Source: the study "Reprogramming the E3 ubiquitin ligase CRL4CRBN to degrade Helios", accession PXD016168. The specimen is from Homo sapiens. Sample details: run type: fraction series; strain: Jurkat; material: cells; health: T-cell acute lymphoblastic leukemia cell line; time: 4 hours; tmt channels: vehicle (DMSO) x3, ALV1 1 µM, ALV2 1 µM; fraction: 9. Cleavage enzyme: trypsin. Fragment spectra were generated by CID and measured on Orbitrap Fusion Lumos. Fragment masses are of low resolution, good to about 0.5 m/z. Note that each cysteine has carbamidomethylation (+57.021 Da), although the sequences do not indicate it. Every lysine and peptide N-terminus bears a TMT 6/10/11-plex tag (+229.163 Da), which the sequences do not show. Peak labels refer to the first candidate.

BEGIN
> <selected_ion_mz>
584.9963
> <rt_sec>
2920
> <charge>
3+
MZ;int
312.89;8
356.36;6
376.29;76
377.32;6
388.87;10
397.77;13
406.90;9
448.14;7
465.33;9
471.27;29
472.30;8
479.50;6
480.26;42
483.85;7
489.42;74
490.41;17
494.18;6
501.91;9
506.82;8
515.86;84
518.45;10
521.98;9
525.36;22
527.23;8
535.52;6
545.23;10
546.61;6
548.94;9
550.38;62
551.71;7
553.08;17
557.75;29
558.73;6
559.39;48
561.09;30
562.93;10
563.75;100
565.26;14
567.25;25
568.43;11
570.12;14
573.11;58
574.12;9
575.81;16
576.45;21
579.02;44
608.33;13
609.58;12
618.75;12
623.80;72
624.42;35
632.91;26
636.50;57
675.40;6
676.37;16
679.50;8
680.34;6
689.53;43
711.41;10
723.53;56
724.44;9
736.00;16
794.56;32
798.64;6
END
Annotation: y(1) (376.29) | y(2) (489.42) | y(3) (636.50) | y(4) (723.53) | y(5) (794.56) | y(7)²⁺ (521.98) | b(3) (525.36) | b(4) (624.42) | b(4)²⁺ (312.89) | b(5) (711.41) | b(5)²⁺ (356.36) | b(6)²⁺ (406.90) | b(7)²⁺ (480.26) | b(8)²⁺ (515.86) | b(9)²⁺ (559.39) | b(10)²⁺ (632.91) | b(11)²⁺ (689.53) | b(8)-H2O²⁺ (506.82) | y(5)²⁺ or b(6)-H2O²⁺ (397.77) | y(6)²⁺ or b(7)-H2O²⁺ (471.27) | precursor-H2O³⁺ (579.02) | y(1) M+1 (377.32) | y(2) M+1 (490.41) | y(4) M+1 (724.44)
Candidates, best first: {"ASHVSTM(+15.99)ASFLK": "very high"}
Modified residues: oxidation on M7
Monoisotopic mass: 1751.9646 Da
Error: +1.4 ppm
Intensity explained: 52%
Bonds covered: 9 of 11
Protein: Drebrin-like protein (DBNL, Q9UJU6)
Protein positions: 98-109
Species: Homo sapiens
Cleavage: one end was not made by the enzyme
Stretches of unproven order: A1-H3